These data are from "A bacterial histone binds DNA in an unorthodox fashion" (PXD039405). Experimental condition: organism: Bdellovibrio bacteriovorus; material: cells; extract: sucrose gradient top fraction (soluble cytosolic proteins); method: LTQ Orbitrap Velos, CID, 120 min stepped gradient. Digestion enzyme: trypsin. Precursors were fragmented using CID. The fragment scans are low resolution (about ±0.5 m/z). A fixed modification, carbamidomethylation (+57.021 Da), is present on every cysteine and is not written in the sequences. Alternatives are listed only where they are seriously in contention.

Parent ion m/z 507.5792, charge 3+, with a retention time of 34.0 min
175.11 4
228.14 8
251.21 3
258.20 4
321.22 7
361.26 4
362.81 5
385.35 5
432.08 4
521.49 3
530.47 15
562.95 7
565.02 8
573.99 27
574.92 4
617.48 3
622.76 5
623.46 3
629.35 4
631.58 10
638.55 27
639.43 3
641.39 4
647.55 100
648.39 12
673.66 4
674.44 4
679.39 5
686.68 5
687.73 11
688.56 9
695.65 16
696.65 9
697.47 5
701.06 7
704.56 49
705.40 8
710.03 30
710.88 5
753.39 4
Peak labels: 641.39 [y5], 530.47 [y9 2+], 573.99 [y10 2+ +S], 647.55 [y11 2+ +F], 704.56 [y12 2+ +N], 228.14 [b2 +LN], 562.95 [b10 2+], 631.58 [b11 2+ +H], 687.73 [b12 2+ +L], 565.02 [y10-H2O 2+], 638.55 [y11-H2O 2+], 695.65 [y12-H2O 2+ or y12-NH3 2+]
Suggested sequence: LNFSHGSHEDHLK, probability 99%
Error: -0.7 ppm | Share of listed intensity explained: 62% | Backbone bonds with an ion: 8 of 12 | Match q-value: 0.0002 | Measured neutral mass: 1519.716 Da | Residues the ladder does not order: H5-H8, E9-D10